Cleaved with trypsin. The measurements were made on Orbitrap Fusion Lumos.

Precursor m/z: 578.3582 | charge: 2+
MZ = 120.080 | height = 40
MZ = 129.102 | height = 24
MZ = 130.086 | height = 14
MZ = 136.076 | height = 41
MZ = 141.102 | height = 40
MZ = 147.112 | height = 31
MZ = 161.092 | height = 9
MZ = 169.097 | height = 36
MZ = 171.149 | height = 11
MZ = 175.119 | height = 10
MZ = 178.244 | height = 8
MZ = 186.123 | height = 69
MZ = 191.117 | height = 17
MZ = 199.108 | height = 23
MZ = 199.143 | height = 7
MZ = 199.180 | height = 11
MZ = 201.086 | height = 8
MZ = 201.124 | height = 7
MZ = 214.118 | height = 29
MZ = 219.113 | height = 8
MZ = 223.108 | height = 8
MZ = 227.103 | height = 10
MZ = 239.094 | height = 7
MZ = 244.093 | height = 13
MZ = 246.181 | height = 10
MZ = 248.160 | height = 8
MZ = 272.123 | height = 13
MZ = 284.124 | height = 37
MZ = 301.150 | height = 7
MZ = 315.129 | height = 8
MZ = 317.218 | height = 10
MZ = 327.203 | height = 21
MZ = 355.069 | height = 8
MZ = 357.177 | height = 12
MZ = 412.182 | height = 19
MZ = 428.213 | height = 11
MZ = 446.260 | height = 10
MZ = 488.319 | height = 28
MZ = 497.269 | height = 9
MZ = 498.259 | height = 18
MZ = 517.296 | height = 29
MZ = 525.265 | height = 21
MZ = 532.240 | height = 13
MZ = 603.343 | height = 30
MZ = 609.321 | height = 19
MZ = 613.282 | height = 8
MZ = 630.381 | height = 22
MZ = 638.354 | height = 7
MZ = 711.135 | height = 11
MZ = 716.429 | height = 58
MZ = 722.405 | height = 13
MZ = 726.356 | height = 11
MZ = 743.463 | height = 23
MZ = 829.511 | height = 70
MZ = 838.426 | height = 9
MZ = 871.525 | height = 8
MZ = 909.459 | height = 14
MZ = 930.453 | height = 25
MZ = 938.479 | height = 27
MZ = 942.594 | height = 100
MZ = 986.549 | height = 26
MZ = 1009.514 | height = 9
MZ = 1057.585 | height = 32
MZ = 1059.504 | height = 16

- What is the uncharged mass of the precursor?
  With 1.00728 as the proton mass, (m/z − 1.00728) × 2 = 1154.702 Da.

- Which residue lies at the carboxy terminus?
  Arginine (R)

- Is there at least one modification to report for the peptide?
  None to report.

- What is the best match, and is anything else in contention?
  NVLLIDVITR
How sure: firm, 99%

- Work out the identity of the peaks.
  y1 (175.119), y4 (488.319), y5 (603.343), y6 (716.429), y7 (829.511), y8 (942.594), b2 (214.118), b3 (327.203), a2 (186.123)
Likely interfering peptide: FASEISFDLK (2+, m/z 578.80): y1 (147.112), b2 (219.113), y5 (609.321), y6 (722.405), y8 (938.479), y9 (1009.514)